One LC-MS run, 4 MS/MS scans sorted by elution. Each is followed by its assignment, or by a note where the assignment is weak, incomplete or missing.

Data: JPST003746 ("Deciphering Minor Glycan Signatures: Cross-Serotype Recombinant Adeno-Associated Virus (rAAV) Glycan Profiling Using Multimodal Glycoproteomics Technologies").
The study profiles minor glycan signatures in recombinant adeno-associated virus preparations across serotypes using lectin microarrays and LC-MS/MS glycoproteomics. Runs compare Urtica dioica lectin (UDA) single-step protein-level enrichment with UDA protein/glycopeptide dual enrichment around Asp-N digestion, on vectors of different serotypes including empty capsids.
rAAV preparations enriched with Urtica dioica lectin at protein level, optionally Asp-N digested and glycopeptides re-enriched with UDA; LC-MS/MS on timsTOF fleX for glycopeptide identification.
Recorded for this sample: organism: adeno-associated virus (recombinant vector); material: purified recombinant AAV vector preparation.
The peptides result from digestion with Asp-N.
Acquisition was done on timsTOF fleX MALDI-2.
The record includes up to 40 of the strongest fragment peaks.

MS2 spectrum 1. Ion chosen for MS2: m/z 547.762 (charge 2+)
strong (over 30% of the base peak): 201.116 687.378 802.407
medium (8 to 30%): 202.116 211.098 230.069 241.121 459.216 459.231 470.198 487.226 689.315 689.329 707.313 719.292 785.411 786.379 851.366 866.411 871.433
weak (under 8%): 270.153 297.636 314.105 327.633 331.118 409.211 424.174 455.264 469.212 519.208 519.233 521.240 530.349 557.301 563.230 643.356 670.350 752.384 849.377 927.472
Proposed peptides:
1. DIDNTRM[Oxidation]TL (60%)
Annotated peaks:
687.38 y6-CH4SO
802.41 y7-CH4SO
849.38 y7-NH3
866.41 y7

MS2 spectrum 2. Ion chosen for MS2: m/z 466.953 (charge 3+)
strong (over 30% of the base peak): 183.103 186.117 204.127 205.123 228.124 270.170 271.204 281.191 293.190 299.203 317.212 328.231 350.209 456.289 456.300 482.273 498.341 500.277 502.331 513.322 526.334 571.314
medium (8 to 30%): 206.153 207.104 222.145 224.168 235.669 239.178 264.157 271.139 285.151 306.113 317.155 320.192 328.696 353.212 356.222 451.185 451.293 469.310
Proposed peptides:
1. DGAKKAVGGLGKLGK (90%)
Formula: C61H111N19O18
Order not fixed by the main ion series: D1-K5, V7-L10, G11-K12, L13-K15
Annotated peaks:
317.21 y3
482.27 b5-H2O
500.28 b5
502.33 y5
571.31 b6

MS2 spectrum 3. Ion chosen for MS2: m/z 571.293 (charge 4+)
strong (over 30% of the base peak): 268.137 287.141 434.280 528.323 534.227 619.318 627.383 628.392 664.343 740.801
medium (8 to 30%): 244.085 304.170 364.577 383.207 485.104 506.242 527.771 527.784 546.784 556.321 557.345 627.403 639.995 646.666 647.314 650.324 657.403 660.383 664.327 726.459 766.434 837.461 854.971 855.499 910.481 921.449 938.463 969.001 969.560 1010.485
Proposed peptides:
1. DDFRLKYENEVALRQSVEA (60%)
Annotated peaks:
534.23 b4
619.32 a5
647.31 b5
664.33 y12-NH3++
910.48 a7
921.45 b7-NH3
938.46 b7

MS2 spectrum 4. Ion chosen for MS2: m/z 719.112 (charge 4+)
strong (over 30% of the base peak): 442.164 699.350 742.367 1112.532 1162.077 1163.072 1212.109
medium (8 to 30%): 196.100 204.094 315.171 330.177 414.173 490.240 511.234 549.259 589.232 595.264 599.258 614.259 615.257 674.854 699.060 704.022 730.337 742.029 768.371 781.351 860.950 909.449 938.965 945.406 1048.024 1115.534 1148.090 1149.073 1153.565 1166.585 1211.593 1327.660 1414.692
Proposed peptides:
1. DTKSYWKSLGISPFHEFAEVVFTAN (90%)
Formula: C135H193N31O39
Order not fixed by the main ion series: D1-Y5, S8-G10, I11-E16, F17-A18, F22-T23, A24-N25
Annotated peaks:
204.09 y2
511.23 PFHE internal
595.26 b5
674.85 b12-H2O++
742.03 b19+++
781.35 b6
909.45 b7
938.97 b16++
1048.02 b18++
1112.53 b19++
1153.57 b20-NH3++
1162.08 b20++
1166.59 b10
1211.59 b21++